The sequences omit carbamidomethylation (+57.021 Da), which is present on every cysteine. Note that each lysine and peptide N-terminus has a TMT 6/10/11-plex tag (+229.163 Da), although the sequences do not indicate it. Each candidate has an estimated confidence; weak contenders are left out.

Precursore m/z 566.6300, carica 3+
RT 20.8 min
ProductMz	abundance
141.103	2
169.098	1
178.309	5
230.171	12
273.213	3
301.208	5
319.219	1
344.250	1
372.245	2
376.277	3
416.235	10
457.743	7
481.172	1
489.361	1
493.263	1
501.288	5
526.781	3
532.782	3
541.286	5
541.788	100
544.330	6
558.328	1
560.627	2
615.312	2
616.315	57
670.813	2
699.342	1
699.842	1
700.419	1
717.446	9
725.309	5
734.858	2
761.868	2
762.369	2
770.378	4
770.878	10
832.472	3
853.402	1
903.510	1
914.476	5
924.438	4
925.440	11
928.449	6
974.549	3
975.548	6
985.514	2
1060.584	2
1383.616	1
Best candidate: unassigned
Neutral mass: 1696.868 Da

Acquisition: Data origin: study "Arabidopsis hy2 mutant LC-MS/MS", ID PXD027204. Species sampled: Arabidopsis thaliana. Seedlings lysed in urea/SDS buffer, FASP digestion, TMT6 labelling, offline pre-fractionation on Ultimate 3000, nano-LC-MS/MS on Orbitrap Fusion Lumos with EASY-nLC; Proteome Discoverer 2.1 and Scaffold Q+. Sample details: strain: Col-4; material: seedlings; genotype: wild type; medium: half-strength Murashige and Skoog, 1% sucrose, agar; fraction: 5. The proteins had been digested by trypsin. Fragmentation: HCD; instrument: Orbitrap Fusion Lumos.